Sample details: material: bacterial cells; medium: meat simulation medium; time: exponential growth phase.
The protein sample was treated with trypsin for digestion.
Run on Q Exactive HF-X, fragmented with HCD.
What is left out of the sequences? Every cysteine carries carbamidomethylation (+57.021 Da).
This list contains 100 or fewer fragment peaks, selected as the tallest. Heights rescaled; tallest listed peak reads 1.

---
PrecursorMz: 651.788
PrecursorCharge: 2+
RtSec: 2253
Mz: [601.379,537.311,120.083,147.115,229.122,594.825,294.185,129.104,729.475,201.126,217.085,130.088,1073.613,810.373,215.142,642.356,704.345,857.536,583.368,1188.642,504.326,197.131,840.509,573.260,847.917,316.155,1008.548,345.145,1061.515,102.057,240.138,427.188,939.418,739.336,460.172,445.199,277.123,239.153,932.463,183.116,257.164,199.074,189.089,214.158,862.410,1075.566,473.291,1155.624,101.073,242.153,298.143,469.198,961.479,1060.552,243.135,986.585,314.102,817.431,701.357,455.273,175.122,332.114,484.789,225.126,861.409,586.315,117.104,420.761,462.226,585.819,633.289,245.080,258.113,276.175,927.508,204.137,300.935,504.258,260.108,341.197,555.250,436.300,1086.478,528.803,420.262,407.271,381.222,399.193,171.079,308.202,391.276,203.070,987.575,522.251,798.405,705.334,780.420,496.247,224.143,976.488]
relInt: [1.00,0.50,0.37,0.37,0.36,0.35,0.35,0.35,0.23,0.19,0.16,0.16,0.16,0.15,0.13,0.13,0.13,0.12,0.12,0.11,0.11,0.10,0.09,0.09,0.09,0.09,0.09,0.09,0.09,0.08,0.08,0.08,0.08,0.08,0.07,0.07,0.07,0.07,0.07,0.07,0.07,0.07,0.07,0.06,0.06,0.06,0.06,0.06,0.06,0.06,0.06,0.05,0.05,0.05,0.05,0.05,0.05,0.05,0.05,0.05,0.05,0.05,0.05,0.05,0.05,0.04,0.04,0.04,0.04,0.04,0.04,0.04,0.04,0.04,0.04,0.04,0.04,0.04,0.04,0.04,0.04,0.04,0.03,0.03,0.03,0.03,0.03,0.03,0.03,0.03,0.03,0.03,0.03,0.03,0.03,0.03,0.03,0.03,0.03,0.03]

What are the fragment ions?
147.115 y1 | 381.222 y3 | 496.247 y4 | 739.336 y6 | 810.373 y7 | 939.418 y8 | 1086.478 y9 | 217.085 b2 | 129.104 y1-H2O | 130.088 y1-NH3 | 199.074 b2-H2O | 102.057 a1 | 189.089 a2 | 120.083 imm(F)

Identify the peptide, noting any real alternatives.
- ESFEANEDFSK, probability 85%
- ESFEANEDSFK, probability 15%
Two adjacent residues could be the other way round.
Probably mixed in: IDSEQKPPLFK (2+, m/z 651.37): 229.122 b2 | 294.185 y2 | 316.155 b3 | 407.271 y3 | 445.199 b4 | 504.326 y4 | 573.260 b5 | 601.379 y5 | 701.357 b6 | 729.475 y6 | 798.405 b7 | 857.536 y7 | 986.585 y8 | 1008.548 b9 | 1073.613 y9 | 1155.624 b10 | 1188.642 y10